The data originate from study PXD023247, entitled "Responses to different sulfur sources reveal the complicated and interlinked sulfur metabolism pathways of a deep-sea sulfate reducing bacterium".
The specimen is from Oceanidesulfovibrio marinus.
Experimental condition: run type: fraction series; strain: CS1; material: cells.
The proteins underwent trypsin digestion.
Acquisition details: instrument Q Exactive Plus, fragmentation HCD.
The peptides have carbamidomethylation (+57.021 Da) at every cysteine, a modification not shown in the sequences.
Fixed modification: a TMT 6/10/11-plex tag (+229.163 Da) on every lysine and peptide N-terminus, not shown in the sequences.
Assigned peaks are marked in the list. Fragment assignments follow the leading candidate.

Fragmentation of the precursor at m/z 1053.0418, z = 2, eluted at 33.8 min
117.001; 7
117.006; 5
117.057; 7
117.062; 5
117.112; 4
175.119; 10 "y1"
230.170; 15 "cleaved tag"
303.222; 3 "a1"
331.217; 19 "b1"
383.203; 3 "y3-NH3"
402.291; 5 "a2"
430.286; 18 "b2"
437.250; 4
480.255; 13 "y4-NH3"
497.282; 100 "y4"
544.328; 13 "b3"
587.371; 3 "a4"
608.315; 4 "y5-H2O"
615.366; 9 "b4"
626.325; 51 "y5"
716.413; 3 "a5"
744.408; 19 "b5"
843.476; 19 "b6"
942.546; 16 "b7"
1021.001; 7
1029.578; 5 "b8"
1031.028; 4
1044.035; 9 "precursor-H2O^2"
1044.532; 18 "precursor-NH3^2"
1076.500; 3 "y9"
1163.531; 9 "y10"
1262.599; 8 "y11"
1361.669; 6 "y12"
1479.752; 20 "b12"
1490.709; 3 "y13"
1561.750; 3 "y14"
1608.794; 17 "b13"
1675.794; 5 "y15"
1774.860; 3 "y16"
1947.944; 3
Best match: TVNAEVVSSTFDEPPQR - 0.99
Chemical formula: C88[13C]4H146N23[15N]O32
Mass error: +2.4 ppm
Matched intensity: 90%
Cleavages seen: 11 of 16
From protein: Transcription termination factor Rho (rho, A0A6P1ZIF2)
Location: 236-252
Observed mass: 2104.069 Da